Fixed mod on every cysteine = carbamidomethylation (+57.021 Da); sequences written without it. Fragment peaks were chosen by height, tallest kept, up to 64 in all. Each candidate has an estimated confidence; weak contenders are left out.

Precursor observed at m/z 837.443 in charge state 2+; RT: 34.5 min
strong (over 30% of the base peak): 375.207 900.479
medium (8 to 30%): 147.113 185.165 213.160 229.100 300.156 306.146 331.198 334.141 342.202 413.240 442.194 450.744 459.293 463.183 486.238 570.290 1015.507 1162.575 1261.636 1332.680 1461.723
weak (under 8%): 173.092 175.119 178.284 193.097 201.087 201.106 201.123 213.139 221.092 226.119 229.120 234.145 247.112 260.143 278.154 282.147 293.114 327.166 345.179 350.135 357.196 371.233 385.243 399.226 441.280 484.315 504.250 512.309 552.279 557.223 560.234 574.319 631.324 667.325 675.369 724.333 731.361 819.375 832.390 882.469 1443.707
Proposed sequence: LVEAVFDPQTDKPSK
Reliability: 99%
Modified residues: none
Order not shown by the fragments: L1-V2, P8-Q9
Marked peaks: 147.113 y1, 234.145 y2, 331.198 y3, 459.293 y4, 574.319 y5, 675.369 y6, 900.479 y8, 450.744 y8++, 1015.507 y9, 1162.575 y10, 1261.636 y11, 631.324 y11++, 1332.680 y12, 1461.723 y13, 731.361 y13++, 213.160 b2, 342.202 b3, 413.240 b4, 512.309 b5, 441.280 y4-H2O, 882.469 y8-H2O, 1443.707 y13-H2O, 185.165 a2, 385.243 a4, 484.315 a5, 173.092 EA-CO internal, 201.087 EA internal, 201.123 VE-CO internal, 226.119 PQ internal, 229.120 VE internal, 282.147 VEA-H2O internal, 300.156 VEA internal, 327.166 PQT internal, 345.179 TDK internal, 399.226 VEAV internal, 442.194 DPQT internal, 570.290 PQTDK internal

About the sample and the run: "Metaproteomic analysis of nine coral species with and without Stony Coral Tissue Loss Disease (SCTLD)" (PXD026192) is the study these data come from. Sample conditions: organism: Meandrina meandrites; material: coral nubbin (tissue with skeleton). Proteins were digested with trypsin. Which instrument? Orbitrap Fusion Lumos.